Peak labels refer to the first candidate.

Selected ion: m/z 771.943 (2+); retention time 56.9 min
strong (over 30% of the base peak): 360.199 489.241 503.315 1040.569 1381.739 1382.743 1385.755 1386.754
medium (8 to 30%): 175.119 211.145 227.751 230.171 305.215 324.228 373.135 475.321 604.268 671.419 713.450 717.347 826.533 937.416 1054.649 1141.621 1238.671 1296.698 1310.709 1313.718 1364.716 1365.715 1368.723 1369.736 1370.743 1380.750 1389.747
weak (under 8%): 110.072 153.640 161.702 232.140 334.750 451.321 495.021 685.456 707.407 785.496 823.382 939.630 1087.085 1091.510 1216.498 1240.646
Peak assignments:
* 175.119 = y1
* 232.140 = y2
* 360.199 = y3
* 489.241 = y4
* 604.268 = y5
* 717.347 = y6
* 1040.569 = y9
* 1141.621 = y10
* 503.315 = b2
* 713.450 = b4
* 826.533 = b5
* 939.630 = b6
* 1054.649 = b7
* 475.321 = a2
* 685.456 = a4
* 324.228 = internal PLI
* 373.135 = internal DEQ
* 305.215 = tag ion
Peptide call: (+304.21)-PTPLILDEQGR
How sure: 99%
Calculated mass: 1541.8738 Da | Intensity explained: 42% | Bond coverage: 9 of 10 | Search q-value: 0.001 | Stretches of unproven order: P3-L4

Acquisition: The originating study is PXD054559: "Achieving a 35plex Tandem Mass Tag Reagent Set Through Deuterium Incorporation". Taxonomy: Homo sapiens. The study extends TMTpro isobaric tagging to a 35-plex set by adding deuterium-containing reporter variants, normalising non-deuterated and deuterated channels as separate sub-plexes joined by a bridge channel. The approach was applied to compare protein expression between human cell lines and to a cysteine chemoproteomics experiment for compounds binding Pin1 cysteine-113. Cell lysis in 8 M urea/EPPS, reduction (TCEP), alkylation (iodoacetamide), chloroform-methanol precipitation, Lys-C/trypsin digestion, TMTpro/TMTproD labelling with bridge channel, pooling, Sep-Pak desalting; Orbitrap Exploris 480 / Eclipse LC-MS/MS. Recorded for this sample: material: cells. Digestion enzyme: trypsin. Peptides were fragmented with HCD.